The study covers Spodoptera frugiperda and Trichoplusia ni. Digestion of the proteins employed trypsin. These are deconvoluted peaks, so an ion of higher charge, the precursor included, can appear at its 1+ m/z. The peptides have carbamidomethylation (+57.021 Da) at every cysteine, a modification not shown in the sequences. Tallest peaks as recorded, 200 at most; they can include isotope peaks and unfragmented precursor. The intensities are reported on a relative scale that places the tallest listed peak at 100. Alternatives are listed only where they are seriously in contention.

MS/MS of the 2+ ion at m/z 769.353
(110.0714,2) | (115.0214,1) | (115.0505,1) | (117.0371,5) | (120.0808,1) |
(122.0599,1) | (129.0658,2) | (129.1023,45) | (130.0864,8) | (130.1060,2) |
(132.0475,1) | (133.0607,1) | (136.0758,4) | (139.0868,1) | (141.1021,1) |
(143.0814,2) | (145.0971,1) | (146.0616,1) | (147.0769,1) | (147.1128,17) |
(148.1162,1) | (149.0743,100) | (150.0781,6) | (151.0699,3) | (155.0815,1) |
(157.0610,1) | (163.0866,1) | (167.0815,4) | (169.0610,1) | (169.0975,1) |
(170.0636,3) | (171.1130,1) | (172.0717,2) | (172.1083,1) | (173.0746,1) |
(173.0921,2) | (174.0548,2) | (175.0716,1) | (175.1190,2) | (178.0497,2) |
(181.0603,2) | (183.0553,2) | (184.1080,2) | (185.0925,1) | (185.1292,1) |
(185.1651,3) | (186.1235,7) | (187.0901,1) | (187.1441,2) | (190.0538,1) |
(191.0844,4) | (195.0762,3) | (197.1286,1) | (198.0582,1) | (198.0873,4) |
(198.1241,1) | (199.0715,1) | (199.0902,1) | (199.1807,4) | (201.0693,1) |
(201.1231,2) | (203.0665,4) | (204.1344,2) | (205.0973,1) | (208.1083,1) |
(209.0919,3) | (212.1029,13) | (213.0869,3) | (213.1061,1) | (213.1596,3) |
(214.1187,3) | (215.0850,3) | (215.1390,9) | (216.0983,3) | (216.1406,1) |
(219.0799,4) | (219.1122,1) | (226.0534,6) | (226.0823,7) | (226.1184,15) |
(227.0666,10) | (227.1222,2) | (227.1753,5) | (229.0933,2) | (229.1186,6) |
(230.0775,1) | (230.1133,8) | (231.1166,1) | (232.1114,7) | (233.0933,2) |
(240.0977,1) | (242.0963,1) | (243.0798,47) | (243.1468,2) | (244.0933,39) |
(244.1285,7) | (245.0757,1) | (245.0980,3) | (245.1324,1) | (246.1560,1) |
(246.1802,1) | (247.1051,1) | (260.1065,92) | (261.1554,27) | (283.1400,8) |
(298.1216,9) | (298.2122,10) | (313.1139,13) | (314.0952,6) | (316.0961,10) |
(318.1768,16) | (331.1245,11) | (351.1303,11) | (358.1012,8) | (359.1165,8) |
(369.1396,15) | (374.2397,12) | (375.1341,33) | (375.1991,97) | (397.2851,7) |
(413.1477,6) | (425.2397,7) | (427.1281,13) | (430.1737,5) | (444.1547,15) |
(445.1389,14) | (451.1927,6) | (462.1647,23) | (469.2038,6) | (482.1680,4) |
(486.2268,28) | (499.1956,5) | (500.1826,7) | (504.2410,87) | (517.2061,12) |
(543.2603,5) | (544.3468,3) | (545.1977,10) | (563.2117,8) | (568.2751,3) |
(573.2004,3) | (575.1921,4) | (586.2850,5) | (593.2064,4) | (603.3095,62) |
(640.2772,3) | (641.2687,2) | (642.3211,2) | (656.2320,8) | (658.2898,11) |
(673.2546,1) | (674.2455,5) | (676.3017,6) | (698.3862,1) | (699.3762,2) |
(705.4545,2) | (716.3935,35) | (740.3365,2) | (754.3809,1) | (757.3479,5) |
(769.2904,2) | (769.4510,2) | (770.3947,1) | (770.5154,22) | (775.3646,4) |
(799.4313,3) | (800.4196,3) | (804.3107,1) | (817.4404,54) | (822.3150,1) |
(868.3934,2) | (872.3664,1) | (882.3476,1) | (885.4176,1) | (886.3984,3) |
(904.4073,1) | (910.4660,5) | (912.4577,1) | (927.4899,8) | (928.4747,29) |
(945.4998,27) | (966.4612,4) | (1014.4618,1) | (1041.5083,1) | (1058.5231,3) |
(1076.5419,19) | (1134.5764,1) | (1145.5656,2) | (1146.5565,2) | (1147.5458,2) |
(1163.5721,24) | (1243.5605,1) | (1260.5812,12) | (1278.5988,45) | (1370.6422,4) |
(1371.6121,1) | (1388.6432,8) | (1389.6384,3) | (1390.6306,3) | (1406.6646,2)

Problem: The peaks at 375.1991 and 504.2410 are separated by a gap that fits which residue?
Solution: The gap amounts to 129.0419; the matching residue is glutamate (E) at residue mass 129.0426.

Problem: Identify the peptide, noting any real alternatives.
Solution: MQDSMQTLVEGGNK 0.99

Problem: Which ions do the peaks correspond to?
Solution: y4 at 375.1991, b2 at 260.1065, y5 at 504.2410, y6 at 603.3095, y8 at 817.4404, b2-NH3 at 243.0798, y12 at 1278.5988, y1-H2O at 129.1023, internal-QD at 244.0933, y7 at 716.3935, b3 at 375.1341, y9-NH3 at 928.4747, y5-H2O at 486.2268, y2 at 261.1554, y9 at 945.4998, y11 at 1163.5721, b4 at 462.1647, y10 at 1076.5419, y1 at 147.1128, y3 at 318.1768, b4-H2O at 444.1547, b4-NH3 at 445.1389, internal-QT-H2O at 212.1029, internal-QDS-H2O at 313.1139, y12-H2O at 1260.5812, internal-QDS at 331.1245, internal-TL at 215.1390, internal-QT at 230.1133, y13-H2O at 1388.6432, y1-NH3 at 130.0864, y9-H2O at 927.4899, a2 at 232.1114, y2-NH3 at 244.1285, internal-VE at 229.1186, y6-NH3 at 586.2850, internal-DS at 203.0665, b5-H2O at 575.1921, b5 at 593.2064, internal-SM at 219.0799, internal-SM-CO at 191.0844, y8-NH3 at 800.4196, internal-QD-CO at 216.0983, y13-H2O 2nd isotope at 1390.6306, y8-H2O at 799.4313, internal-LV at 213.1596, internal-QD isotope at 245.0980, y10-H2O at 1058.5231, internal-LV-CO at 185.1651, y13-H2O isotope at 1389.6384, internal-TL-CO at 187.1441, y2-H2O at 243.1468, y1-H2O isotope at 130.1060, internal-GN at 172.0717, internal-GGN at 229.0933, y13 at 1406.6646, internal-VE-CO at 201.1231, y11-H2O at 1145.5656, internal-TL-H2O at 197.1286, y7-H2O at 698.3862, internal-DS-CO at 175.0716, internal-SM-H2O at 201.0693, y1 isotope at 148.1162, y2-NH3 isotope at 245.1324, internal-QT isotope at 231.1166, internal-QT-H2O isotope at 213.1061, internal-TL isotope at 216.1406, b7 at 822.3150, internal-GG at 115.0505, b2-H2O at 242.0963